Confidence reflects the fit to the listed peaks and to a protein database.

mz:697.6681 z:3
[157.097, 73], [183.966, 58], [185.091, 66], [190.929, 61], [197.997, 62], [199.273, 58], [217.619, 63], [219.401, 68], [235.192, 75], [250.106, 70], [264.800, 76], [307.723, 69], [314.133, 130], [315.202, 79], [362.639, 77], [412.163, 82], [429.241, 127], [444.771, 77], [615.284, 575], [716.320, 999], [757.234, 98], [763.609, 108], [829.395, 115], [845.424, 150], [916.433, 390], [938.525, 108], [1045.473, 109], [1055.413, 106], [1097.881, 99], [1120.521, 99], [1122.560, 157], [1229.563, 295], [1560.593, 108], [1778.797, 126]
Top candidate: QALGYSLEPSESLGDDNPAK 0.90
Modifications: none | Elemental formula: C89H139N23O35 | Calculated monoisotopic mass: 2089.9804 Da | Cleavages seen: 8 of 19 | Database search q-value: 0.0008 | Neutral mass: 2089.982 Da | Residues the ladder does not order: Q1-L3, G4-E8, P9-S10, G14-D16, P18-K20
Matched peaks:
mz,ion
315.202,y3
429.241,y4
716.320,y7
829.395,y8
916.433,y9
1045.473,y10
1229.563,y12
615.284,y12^2
1778.797,y17
157.097,internal PS-CO
185.091,internal PS
314.133,internal EPS

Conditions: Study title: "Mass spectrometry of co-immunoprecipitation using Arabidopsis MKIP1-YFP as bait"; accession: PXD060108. The biological material was derived from Arabidopsis thaliana. Experimental condition: strain: Col-0; extract: anti-YFP co-immunoprecipitate. Enzyme: trypsin. Acquisition was done on Q Exactive. Charge deconvolution was applied to those fragments whose charge was readable.